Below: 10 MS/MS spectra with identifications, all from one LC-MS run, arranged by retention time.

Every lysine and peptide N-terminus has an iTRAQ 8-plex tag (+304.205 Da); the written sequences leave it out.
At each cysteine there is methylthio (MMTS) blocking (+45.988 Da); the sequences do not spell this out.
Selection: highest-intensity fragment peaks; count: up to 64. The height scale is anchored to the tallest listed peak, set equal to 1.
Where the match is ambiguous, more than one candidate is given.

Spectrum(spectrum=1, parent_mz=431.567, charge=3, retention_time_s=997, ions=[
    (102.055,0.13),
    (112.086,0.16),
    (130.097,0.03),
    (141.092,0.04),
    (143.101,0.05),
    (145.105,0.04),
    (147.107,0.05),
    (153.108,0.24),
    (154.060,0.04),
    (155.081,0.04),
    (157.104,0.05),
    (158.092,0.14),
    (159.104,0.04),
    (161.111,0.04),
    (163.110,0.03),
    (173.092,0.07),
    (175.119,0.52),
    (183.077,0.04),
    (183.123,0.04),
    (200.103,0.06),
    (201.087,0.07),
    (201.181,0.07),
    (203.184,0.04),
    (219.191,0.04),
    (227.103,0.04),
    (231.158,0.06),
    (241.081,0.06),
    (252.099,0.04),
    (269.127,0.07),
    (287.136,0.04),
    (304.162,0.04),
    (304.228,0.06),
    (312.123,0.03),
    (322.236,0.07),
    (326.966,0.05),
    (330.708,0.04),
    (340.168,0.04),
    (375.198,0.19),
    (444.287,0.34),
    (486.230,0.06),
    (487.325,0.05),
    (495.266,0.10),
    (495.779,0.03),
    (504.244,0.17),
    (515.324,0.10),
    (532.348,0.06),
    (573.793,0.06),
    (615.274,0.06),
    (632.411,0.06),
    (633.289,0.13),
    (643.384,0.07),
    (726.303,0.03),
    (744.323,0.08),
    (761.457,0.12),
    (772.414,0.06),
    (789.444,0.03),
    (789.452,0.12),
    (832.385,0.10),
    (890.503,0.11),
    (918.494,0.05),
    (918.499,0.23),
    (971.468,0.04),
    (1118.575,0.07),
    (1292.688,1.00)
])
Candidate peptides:
  RAQEEAER 0.99
Elemental formula: C45[13C]7H89N18[15N]O19; Theoretical neutral mass: 1291.6787 Da; Cleavages seen: 7 of 7; Species: Homo sapiens; Stretches of unproven order: none
Annotation: 102.055 imm E | 112.086 imm R-NH3 | 158.092 y1-NH3 | 175.119 y1 | 231.158 b1 2+ | 287.136 y2-NH3 | 304.162 y2 | 330.708 b3 2+ | 375.198 y3 | 486.230 y4-H2O | 495.266 b6 2+ | 504.244 y4 | 515.324 b2-NH3 | 532.348 b2 | 615.274 y5-H2O | 632.411 a3 | 633.289 y5 | 643.384 b3-NH3 | 744.323 y6-NH3 | 761.457 a4 | 789.452 b4 | 832.385 y7 | 890.503 a5 | 918.494 b5 | 1118.575 b7 | 1292.688 prec

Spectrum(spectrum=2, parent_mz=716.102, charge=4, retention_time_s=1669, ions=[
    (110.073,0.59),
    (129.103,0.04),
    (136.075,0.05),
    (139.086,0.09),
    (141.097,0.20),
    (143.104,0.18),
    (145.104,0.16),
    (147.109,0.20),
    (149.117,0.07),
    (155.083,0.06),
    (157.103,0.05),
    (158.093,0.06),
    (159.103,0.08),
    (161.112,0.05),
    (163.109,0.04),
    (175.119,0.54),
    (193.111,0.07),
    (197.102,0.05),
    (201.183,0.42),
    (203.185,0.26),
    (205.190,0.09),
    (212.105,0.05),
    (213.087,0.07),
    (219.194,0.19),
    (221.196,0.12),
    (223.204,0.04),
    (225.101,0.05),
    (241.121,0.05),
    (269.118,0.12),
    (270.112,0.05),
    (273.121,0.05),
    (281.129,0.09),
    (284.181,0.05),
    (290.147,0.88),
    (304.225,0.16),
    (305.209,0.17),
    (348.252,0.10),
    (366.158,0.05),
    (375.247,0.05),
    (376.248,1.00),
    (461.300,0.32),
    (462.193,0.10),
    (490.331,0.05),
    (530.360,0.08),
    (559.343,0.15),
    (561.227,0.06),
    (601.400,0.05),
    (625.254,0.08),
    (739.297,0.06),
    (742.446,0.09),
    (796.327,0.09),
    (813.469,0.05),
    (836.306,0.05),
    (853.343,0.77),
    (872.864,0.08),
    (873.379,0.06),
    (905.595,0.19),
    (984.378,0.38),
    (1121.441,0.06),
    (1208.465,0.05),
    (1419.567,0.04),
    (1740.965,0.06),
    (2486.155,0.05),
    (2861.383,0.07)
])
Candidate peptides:
  APKPDGPGGGPGGSHMGGNYGDDR 0.99
Elemental formula: C106[13C]14H185N37[15N]2O40S; Theoretical neutral mass: 2860.3772 Da; Cleavages seen: 14 of 23; Species: Homo sapiens; Stretches of unproven order: P2-K3, P4-D5, G6-G10, P11-G13, G21-D22
Annotation: 110.073 imm H | 136.075 imm Y | 155.083 int. GP | 158.093 y1-NH3 | 175.119 y1 | 212.105 int. GPG | 213.087 int. PD | 273.121 y2-NH3 | 290.147 y2 | 348.252 a1 | 376.248 b1 | 462.193 y4 | 530.360 int. PK | 559.343 b5 2+ | 561.227 y10 2+ | 625.254 y5 | 739.297 y6 | 796.327 y7 | 836.306 y8-NH3 | 853.343 y8 | 872.864 y19 2+ | 905.595 b3 | 984.378 y9 | 1121.441 y10 | 1208.465 y11 | 1419.567 y14 | 1740.965 b14 | 2486.155 y23 | 2861.383 prec

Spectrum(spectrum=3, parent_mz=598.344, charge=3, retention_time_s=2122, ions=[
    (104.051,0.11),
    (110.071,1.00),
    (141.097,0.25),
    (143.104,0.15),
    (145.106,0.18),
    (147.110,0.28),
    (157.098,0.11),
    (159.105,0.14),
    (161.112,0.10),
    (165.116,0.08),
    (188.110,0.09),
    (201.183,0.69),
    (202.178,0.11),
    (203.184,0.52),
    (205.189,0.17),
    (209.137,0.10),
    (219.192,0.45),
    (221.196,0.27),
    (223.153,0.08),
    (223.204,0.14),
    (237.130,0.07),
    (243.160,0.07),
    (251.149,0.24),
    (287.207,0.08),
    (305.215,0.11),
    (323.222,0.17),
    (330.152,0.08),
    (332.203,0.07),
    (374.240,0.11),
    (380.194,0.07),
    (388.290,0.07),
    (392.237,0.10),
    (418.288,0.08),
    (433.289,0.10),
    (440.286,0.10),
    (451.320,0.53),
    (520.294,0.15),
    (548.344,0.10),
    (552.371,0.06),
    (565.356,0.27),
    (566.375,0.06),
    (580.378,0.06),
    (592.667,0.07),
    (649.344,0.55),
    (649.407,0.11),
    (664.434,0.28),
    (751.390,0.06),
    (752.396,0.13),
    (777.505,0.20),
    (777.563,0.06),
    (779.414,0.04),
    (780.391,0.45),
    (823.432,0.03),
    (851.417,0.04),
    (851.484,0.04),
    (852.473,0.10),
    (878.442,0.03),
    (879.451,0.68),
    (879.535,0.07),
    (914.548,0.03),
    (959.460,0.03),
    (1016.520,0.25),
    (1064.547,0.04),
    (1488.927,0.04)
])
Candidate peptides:
  SQEMVHLVNK 0.99
Elemental formula: C64[13C]14H133N21[15N]2O22S; Theoretical neutral mass: 1792.0127 Da; Cleavages seen: 9 of 9; Species: Homo sapiens; Stretches of unproven order: none
Annotation: 104.051 imm M | 110.071 imm H | 223.153 int. HL-CO | 251.149 int. HL | 392.237 b1 | 451.320 y1 | 520.294 b2 | 548.344 y2-NH3 | 565.356 y2 | 592.667 prec-NH3 3+ | 649.344 b3 | 664.434 y3 | 777.505 y4 | 780.391 b4 | 879.451 b5 | 1016.520 b6

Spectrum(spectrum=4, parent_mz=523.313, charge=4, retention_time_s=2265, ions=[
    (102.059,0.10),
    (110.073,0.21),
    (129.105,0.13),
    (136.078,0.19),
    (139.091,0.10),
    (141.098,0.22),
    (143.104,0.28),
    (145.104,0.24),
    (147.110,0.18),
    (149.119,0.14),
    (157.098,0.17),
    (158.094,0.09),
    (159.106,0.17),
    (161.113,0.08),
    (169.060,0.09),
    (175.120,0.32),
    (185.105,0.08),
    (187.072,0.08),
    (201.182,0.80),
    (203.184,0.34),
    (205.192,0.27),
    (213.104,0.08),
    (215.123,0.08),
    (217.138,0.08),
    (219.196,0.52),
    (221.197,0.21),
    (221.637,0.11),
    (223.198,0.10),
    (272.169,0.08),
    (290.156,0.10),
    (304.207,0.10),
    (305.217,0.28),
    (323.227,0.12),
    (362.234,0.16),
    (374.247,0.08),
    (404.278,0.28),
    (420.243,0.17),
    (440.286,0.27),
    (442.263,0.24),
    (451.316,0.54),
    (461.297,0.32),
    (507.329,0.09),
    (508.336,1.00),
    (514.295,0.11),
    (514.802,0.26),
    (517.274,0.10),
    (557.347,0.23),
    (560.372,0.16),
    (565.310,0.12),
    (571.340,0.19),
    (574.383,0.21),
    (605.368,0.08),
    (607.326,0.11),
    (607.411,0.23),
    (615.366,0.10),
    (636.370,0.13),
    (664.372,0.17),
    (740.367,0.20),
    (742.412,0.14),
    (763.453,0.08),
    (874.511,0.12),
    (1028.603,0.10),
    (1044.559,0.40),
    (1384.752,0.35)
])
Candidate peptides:
  VRAWGPGLEGGVVGK 0.99
Elemental formula: C81[13C]14H156N26[15N]2O24; Theoretical neutral mass: 2089.2258 Da; Cleavages seen: 10 of 14; Species: Homo sapiens; Stretches of unproven order: A3-G5, P6-G7, E9-G10
Annotation: 304.207 y3 2+ | 404.278 b1 | 451.316 y1 | 508.336 y2 | 514.802 b7 2+ | 560.372 b2 | 571.340 b8 2+ | 607.411 y3 | 664.372 b10 2+ | 742.412 b12 2+ | 874.511 b5 | 1028.603 b7 | 1384.752 b11

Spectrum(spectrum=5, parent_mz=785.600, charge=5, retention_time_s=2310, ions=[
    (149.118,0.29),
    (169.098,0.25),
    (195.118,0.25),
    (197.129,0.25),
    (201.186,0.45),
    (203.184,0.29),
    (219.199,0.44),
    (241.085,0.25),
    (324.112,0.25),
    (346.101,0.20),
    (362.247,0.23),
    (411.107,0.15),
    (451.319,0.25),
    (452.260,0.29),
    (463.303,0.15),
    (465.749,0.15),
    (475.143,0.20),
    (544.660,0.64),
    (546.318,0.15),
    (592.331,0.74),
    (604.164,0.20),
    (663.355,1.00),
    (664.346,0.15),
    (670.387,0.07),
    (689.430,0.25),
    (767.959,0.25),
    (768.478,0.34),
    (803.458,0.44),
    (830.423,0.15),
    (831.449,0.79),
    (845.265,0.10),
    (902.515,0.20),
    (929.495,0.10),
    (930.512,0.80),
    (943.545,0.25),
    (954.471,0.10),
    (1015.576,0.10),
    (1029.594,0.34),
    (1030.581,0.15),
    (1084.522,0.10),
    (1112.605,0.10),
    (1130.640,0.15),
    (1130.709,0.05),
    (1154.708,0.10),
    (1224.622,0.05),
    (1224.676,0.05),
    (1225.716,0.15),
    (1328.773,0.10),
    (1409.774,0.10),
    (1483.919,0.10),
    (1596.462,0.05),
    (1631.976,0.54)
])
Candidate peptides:
  GTEAPAVVTEEEDDDEETAPPVIAPRPDHTK 0.90
Elemental formula: C154[13C]14H267N43[15N]2O62; Theoretical neutral mass: 3922.9534 Da; Cleavages seen: 12 of 30; Species: Homo sapiens; Stretches of unproven order: G1-E3, P5-A6, E10-E17, T18-A19, P21-I23, A24-D28, H29-T30
Annotation: 169.098 int. AP | 197.129 int. PV | 451.319 y1 | 544.660 y12 3+ | 592.331 b3 | 663.355 b4 | 689.430 y3 | 767.959 y11 2+ | 803.458 a6 | 831.449 b6 | 902.515 y14 2+ | 930.512 b7 | 1029.594 b8 | 1112.605 b9-H2O | 1130.640 b9 | 1225.716 y8 | 1631.976 y12

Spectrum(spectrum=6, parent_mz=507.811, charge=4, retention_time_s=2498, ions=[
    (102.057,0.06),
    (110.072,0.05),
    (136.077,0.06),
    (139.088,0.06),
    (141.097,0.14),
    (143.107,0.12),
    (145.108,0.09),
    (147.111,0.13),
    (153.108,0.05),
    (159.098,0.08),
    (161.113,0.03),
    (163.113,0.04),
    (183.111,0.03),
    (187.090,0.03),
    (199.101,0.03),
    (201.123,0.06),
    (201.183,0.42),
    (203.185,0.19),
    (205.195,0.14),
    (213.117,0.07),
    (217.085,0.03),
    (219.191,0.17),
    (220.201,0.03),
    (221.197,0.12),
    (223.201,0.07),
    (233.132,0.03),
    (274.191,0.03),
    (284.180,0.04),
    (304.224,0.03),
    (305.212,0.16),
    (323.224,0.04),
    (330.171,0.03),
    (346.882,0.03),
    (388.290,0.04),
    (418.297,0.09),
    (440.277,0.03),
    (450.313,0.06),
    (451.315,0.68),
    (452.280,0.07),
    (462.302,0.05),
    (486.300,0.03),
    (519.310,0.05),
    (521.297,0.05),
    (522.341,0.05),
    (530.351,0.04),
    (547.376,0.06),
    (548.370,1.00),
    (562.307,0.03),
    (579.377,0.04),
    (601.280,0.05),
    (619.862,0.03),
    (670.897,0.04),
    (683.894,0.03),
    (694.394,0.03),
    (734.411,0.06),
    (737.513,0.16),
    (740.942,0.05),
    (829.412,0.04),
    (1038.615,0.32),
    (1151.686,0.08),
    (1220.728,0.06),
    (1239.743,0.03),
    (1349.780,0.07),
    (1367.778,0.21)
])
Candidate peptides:
  KWDLSELPK 0.99
Elemental formula: C73[13C]21H154N21[15N]3O24; Theoretical neutral mass: 2027.2183 Da; Cleavages seen: 8 of 8; Species: Homo sapiens; Stretches of unproven order: none
Annotation: 183.111 int. LS-H2O | 201.123 int. LS | 305.212 whole tag | 451.315 y1 | 462.302 b2 2+ | 548.370 y2 | 619.862 b5 2+ | 737.513 b1 | 740.942 b7 2+ | 1038.615 b3 | 1151.686 b4 | 1220.728 b5-H2O | 1349.780 b6-H2O | 1367.778 b6

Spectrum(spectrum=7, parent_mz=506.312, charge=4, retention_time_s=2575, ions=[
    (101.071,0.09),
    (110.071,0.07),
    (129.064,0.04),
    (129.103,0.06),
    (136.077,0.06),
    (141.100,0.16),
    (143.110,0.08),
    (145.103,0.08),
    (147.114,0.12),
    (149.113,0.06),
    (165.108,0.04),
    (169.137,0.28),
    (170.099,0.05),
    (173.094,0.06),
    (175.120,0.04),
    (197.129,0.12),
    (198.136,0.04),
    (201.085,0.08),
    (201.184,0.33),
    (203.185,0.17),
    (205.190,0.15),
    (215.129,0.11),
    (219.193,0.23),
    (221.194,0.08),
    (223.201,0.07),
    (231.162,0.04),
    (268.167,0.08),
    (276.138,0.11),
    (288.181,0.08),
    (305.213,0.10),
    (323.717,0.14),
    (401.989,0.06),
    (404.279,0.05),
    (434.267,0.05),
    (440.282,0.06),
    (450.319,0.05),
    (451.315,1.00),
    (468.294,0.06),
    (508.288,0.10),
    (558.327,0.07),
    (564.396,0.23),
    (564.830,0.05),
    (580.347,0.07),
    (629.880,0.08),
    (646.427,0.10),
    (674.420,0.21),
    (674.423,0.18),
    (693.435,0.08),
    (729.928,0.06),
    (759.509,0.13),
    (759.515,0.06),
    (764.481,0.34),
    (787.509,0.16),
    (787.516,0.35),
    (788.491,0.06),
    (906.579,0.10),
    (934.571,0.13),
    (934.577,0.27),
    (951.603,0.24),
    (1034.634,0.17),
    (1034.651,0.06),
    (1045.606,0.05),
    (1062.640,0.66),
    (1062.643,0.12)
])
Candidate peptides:
  RNVIFQPVAELK 0.99
Elemental formula: C79[13C]14H156N24[15N]2O23; Theoretical neutral mass: 2021.2247 Da; Cleavages seen: 11 of 11; Species: Homo sapiens; Stretches of unproven order: none
Annotation: 101.071 imm Q | 231.162 b1 2+ | 268.167 int. PVA | 288.181 b2 2+ | 305.213 whole tag | 451.315 y1 | 558.327 b2-NH3 | 564.396 y2 | 580.347 b7 2+ | 629.880 b8 2+ | 646.427 a3 | 674.423 b3 | 693.435 y3 | 729.928 b10 2+ | 759.515 a4 | 764.481 y4 | 787.509 b4 | 906.579 a5 | 934.577 b5 | 1034.634 a6 | 1045.606 b6-NH3 | 1062.640 b6

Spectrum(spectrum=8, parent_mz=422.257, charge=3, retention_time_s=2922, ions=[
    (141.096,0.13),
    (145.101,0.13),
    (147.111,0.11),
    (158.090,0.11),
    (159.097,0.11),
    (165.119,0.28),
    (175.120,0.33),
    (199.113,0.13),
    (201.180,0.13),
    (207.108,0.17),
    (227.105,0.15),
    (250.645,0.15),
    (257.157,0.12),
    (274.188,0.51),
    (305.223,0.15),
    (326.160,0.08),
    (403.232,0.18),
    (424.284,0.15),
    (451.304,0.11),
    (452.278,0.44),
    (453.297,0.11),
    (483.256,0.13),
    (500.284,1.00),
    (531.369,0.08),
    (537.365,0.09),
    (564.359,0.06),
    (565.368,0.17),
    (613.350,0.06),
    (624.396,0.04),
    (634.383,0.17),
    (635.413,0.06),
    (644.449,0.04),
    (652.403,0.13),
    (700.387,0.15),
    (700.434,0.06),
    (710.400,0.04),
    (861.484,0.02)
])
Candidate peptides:
  FLSLPEVR 0.99
Elemental formula: C52[13C]7H97N14[15N]O15; Theoretical neutral mass: 1263.7494 Da; Cleavages seen: 7 of 7; Species: Homo sapiens; Stretches of unproven order: none
Annotation: 158.090 y1-NH3 | 175.120 y1 | 227.105 int. PE | 250.645 y4 2+ | 257.157 y2-NH3 | 274.188 y2 | 403.232 y3 | 424.284 a1 | 452.278 b1 | 483.256 y4-NH3 | 500.284 y4 | 537.365 a2 | 565.368 b2 | 624.396 a3 | 634.383 b3-H2O | 652.403 b3

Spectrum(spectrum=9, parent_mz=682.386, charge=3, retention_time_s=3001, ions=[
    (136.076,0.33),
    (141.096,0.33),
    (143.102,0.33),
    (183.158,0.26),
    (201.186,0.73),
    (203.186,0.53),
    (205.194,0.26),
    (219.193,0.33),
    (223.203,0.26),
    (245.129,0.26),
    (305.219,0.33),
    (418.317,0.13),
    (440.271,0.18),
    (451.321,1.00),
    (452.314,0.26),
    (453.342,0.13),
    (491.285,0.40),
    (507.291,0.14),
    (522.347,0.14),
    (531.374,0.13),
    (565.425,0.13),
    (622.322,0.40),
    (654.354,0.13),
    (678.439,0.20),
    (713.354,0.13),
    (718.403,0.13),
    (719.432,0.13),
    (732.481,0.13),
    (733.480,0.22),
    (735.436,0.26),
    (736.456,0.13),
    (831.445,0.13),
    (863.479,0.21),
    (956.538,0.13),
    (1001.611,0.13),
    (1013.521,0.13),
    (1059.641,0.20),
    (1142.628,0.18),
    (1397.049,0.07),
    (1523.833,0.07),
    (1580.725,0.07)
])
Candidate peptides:
  WMIQYNNLNLK 0.98
Elemental formula: C80[13C]14H149N23[15N]2O23S; Theoretical neutral mass: 2044.1389 Da; Cleavages seen: 5 of 10; Species: Homo sapiens; Stretches of unproven order: I3-Q4, Y5-L8, N9-L10
Annotation: 136.076 imm Y | 451.321 y1 | 491.285 b1 | 622.322 b2 | 678.439 y3 | 863.479 b4

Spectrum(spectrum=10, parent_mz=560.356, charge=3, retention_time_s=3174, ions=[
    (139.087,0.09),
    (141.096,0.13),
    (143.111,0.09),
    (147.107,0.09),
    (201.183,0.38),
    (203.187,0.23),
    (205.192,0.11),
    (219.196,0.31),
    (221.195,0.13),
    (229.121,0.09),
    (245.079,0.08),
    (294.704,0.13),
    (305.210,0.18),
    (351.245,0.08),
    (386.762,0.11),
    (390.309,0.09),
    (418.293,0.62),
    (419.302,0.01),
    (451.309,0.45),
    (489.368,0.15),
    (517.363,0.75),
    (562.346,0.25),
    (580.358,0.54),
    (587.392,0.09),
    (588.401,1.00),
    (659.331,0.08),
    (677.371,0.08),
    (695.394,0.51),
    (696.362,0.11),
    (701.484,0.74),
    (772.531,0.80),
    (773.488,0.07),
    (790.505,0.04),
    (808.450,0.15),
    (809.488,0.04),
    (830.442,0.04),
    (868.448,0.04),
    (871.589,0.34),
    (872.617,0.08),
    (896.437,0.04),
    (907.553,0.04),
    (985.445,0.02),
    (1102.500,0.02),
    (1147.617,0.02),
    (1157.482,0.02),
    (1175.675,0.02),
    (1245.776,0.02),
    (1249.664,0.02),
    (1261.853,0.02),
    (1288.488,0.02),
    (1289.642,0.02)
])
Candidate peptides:
  LVALAVIDEK 0.99
Elemental formula: C63[13C]14H135N17[15N]2O21; Theoretical neutral mass: 1678.0490 Da; Cleavages seen: 9 of 9; Species: Homo sapiens; Stretches of unproven order: none
Annotation: 305.210 whole tag | 390.309 a1 | 418.293 b1 | 451.309 y1 | 489.368 a2 | 517.363 b2 | 562.346 y2-H2O | 580.358 y2 | 588.401 b3 | 677.371 y3-H2O | 695.394 y3 | 701.484 b4 | 772.531 b5 | 871.589 b6 | 907.553 y5

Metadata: The sample analysed here came from Homo sapiens. For digestion, trypsin was used. The instrument used was TripleTOF 5600.